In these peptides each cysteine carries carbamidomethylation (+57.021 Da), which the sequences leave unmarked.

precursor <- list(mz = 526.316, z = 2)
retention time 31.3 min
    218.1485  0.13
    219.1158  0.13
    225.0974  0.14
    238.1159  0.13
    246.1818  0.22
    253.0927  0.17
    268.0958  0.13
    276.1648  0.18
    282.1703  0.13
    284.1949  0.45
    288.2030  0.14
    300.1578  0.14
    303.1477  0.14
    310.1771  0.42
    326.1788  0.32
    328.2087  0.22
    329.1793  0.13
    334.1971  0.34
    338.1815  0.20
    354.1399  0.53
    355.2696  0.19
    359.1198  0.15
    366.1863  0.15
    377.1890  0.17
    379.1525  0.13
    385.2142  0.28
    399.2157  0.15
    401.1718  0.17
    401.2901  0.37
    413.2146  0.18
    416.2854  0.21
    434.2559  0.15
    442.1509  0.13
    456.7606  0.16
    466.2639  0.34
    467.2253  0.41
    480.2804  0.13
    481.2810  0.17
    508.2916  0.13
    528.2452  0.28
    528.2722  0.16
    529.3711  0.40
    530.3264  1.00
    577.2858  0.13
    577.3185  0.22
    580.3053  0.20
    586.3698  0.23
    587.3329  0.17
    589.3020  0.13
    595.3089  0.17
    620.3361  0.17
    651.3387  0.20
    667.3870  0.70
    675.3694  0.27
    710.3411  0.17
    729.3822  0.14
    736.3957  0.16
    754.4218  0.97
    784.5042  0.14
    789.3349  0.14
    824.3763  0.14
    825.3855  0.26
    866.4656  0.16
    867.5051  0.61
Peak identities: 288.2030 [y2 +LR] | 401.2901 [y3 +L] | 530.3264 [y4 +E] | 667.3870 [y5 +H] | 334.1971 [y5^2+] | 754.4218 [y6 +S] | 867.5051 [y7 +L] | 434.2559 [y7^2+] | 651.3387 [b6] | 326.1788 [b6^2+] | 338.1815 [int LSH] | 354.1399 [int SHE] | 467.2253 [int LSHE]
Candidate: ALLSHELLR
ID confidence: confident
Modifications: none; Molecular formula: C47H82N14O13; Cleavages seen: 6 of 8; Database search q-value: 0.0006

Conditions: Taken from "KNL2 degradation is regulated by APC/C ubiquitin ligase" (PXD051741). Sample from Arabidopsis thaliana. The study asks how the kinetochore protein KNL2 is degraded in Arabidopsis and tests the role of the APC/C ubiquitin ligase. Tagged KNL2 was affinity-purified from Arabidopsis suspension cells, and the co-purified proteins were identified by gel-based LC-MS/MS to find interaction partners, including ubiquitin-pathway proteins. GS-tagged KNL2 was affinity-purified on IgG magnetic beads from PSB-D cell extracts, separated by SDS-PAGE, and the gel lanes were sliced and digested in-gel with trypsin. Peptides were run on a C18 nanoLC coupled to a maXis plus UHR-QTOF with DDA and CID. Conditions of this sample: extract: IgG bead affinity purification, in-gel tryptic digest. Digestion: trypsin. Instrument of acquisition: maXis.